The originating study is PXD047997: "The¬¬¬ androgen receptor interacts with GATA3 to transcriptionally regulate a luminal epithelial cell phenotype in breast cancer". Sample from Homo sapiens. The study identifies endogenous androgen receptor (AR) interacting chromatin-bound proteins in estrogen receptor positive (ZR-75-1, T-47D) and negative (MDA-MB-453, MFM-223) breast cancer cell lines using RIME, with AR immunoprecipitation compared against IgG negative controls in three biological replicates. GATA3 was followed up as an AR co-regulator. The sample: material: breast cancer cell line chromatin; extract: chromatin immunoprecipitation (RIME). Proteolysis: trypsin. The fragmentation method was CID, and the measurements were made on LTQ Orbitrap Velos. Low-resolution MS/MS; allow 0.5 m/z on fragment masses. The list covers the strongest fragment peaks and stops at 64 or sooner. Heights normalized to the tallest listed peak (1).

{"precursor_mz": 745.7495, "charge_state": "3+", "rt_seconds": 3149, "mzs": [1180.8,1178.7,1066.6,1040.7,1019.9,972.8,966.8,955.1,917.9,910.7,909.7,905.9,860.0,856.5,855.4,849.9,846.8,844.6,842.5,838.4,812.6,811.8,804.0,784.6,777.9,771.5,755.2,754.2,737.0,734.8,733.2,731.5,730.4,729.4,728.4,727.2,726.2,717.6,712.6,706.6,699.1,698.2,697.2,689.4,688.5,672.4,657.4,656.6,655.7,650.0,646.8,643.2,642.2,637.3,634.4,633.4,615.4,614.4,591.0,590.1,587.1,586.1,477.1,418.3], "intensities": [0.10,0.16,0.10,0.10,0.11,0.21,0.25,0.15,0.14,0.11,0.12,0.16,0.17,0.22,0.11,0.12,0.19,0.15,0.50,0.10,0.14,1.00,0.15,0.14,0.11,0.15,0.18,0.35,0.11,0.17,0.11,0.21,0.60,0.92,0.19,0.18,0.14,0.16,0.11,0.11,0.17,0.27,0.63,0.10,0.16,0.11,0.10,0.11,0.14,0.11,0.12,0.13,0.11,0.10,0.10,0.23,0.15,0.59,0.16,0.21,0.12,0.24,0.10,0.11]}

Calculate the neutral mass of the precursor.
2234.227 Da, the result of (m/z minus 1.00728) times 3.

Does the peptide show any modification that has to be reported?
Nope.

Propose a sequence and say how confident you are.
VVEVTKQPAIISQLDPVNER (prob. 0.99)

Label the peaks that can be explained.
y(3) (418.3), y(10)^2 (586.1), b(11)^2 (590.1), y(5) (614.4), y(5) isotope (615.4), b(12)^2 or y(11)-18^2 (633.4), b(13)^2 (697.2), y(6) (729.4), b(14)^2 (754.2), b(7) (784.6), b(15)^2 (811.8), y(7) (842.5), b(16)^2 (860.0), b(17)^2 (909.7), b(18)^2 (966.8), b(11) (1178.7)